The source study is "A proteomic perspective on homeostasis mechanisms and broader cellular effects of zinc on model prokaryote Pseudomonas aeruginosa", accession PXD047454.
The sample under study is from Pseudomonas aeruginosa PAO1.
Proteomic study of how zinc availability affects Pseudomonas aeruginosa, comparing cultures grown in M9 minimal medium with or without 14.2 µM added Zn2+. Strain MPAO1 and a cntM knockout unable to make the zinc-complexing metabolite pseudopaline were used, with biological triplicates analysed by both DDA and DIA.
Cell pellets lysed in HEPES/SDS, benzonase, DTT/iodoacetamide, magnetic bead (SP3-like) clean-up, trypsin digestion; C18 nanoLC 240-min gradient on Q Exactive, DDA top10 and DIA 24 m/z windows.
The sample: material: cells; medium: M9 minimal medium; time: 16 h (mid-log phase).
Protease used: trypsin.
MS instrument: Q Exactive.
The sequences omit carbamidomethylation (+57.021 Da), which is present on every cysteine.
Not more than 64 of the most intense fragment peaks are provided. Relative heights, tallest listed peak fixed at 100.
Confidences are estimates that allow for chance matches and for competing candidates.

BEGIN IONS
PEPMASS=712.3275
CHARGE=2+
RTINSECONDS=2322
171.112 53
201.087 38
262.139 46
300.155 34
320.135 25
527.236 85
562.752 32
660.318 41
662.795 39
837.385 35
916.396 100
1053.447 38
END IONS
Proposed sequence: VAEAHAEQYYDK, secure, 99%
PTMs: none
Molecular formula: C63H90N16O22
Explained intensity: 82%
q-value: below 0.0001
From protein: Uncharacterized protein PA3922 (PA3922, Q9HX91)
Explained peaks: {"b2": 171.112, "AE internal": 201.087, "y2": 262.139, "b3": 300.155, "y8++": 527.236, "y9++": 562.752, "y11++": 662.795, "y7": 916.396, "y8": 1053.447}